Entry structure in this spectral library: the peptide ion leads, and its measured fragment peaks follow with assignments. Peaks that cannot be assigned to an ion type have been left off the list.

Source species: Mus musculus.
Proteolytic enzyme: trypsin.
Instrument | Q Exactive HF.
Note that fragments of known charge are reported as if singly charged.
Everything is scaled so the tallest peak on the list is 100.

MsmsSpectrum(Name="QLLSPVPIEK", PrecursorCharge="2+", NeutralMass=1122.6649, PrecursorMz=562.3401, mz=[101.072, 102.056, 129.103, 130.087, 147.113, 169.134, 173.129, 183.149, 197.129, 201.124, 211.144, 214.155, 224.140, 242.150, 258.145, 276.156, 337.224, 338.208, 340.187, 355.234, 425.240, 486.293, 620.378, 682.415, 769.447, 882.530], intensity=[22, 6, 26, 14, 25, 17, 17, 11, 39, 13, 10, 45, 27, 20, 12, 19, 6, 12, 14, 8, 8, 100, 11, 26, 13, 15], ann=["a1", "Imm-E", "y1-H2O", "y1-NH3", "y1", "PV-CO internal", "LS-CO internal", "PI-CO internal", "PV internal", "LS internal", "PI internal", "a2", "b2-H2O", "b2", "y2-H2O", "y2", "b3-H2O", "b3-NH3", "PIE internal", "b3", "b4-NH3", "y4", "b6-H2O", "y6", "y7", "y8"])
Certainty: 99%